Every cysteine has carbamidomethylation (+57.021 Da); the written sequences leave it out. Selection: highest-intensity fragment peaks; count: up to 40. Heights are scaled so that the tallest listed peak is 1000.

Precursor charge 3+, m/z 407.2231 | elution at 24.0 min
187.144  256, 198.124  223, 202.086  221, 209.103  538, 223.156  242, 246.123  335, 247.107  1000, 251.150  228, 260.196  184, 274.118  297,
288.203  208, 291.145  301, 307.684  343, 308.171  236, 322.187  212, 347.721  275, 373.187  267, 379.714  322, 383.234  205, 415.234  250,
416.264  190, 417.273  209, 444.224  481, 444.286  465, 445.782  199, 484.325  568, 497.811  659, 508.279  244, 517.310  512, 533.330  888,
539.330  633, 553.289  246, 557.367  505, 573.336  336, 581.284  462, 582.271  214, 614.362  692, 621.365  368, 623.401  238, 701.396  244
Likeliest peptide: QYVAHIM[+15.9949]TLK
ID confidence: 99%
Alternative assignments: none found
Formula: C55H90N14O15S | Cleavages seen: 5 of 9 | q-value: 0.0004
Peak identities:
187.144  256 (none), 198.124  223 (none), 202.086  221 (none), 209.103  538 (none), 223.156  242 (none), 246.123  335 (none), 247.107  1000 (none), 251.150  228 (none), 260.196  184 (y2), 274.118  297 (b2-H2O),
288.203  208 (none), 291.145  301 (b5-H2O++), 307.684  343 (none), 308.171  236 (internal VAH), 322.187  212 (internal AHI), 347.721  275 (none), 373.187  267 (b3-H2O), 379.714  322 (y6++), 383.234  205 (y7-CH4SO++), 415.234  250 (y7++),
416.264  190 (none), 417.273  209 (none), 444.224  481 (b4-H2O), 444.286  465 (none), 445.782  199 (none), 484.325  568 (none), 497.811  659 (none), 508.279  244 (y4), 517.310  512 (none), 533.330  888 (none),
539.330  633 (none), 553.289  246 (none), 557.367  505 (y5-CH4SO), 573.336  336 (none), 581.284  462 (b5-H2O), 582.271  214 (b5-NH3), 614.362  692 (none), 621.365  368 (y5), 623.401  238 (none), 701.396  244 (none)

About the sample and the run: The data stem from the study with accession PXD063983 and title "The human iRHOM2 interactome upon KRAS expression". The sample material stems from Homo sapiens. Conditions of this sample: material: cells (anti-HA immunoprecipitate); genotype: HA-iRhom2 wild type; treatment: KRAS G12V expression; medium: DMEM high glucose with 10% FBS; extract: anti-HA pull-down, on-bead tryptic digest. Digestion enzyme: trypsin. Tandem mass spectra were obtained on Q Exactive by means of HCD fragmentation.